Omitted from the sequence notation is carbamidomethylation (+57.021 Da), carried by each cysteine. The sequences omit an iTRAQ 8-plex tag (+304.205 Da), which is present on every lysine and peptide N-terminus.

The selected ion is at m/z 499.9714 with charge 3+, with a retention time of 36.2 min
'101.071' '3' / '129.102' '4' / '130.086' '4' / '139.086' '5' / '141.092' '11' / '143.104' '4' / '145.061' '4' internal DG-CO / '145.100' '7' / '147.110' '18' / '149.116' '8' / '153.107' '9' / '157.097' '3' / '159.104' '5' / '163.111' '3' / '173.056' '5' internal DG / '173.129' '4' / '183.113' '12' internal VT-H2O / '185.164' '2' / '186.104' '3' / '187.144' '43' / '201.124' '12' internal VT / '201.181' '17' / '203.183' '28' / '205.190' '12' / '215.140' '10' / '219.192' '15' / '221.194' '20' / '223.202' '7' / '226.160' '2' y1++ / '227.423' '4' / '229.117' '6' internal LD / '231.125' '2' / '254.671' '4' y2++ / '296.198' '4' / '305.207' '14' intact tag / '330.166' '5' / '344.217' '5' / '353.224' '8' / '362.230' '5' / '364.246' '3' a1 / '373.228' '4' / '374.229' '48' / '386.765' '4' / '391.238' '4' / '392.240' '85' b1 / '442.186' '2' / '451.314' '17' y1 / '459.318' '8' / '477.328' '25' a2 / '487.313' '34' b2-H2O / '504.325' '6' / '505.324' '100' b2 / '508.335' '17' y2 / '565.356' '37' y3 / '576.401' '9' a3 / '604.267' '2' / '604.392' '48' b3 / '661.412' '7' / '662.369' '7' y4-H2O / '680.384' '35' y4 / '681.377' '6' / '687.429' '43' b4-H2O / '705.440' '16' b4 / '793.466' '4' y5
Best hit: SIVTLDGGK
Certainty: confident, 99%
Alternative assignments: n/a
Modified residues: only the fixed ones
Calculated mass: 1496.9024 Da
Explained intensity: 59%
Bond coverage: 8 of 8
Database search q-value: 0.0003
Source protein: Fatty acid binding protein 3 (H-FABP, Q6S4N9)
Protein's organism: Capra hircus

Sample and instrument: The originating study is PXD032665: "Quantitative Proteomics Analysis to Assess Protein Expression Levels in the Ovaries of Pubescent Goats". Sample species: Capra hircus. Recorded for this sample: strain: Anhui white goat; material: ovary; itraq mix: prepubertal and pubertal ovaries. Proteins were proteolysed with trypsin. Source instrument: Q Exactive HF.